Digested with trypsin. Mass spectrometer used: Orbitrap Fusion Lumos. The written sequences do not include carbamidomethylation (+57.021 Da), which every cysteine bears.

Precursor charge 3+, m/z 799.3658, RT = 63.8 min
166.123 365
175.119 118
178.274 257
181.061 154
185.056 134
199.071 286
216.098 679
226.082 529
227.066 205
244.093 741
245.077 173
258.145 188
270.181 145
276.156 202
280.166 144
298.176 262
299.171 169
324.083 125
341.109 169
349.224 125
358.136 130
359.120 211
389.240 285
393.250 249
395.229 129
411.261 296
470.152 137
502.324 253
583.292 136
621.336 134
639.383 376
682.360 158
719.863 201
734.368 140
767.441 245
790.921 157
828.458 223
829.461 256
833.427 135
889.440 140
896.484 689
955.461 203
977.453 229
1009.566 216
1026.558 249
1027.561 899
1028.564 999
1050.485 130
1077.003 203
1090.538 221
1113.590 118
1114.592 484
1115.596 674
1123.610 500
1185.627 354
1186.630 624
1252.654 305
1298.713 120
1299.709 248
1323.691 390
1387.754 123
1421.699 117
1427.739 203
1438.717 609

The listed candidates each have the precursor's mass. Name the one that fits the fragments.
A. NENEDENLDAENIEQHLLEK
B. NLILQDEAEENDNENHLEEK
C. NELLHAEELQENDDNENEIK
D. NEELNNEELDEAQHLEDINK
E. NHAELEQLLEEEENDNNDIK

A, that is, NENEDENLDAENIEQHLLEK.

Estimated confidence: almost certain, 99%
Marked peaks: b2+ = 244.093 | y7+ = 896.484 | a2+ = 216.098 | y12+ = 1438.717 | b2-H2O+ = 226.082 | y9+ = 1123.610 | y11+ = 1323.691 | y5+ = 639.383 | y10+ = 1252.654 | y3+ = 389.240 | y4+ = 502.324 | y6+ = 767.441 | y8+ = 1009.566 | int(NED) = 359.120 | b2-NH3+ = 227.066 | y16++ = 955.461 | y18++ = 1077.003 | y2+ = 276.156 | y12++ = 719.863 | y2-H2O+ = 258.145 | int(ED) = 245.077 | b3-NH3+ = 341.109 | y15-NH3++ = 889.440 | b4-NH3+ = 470.152 | y14++ = 833.427 | b3+ = 358.136 | y12-NH3+ = 1421.699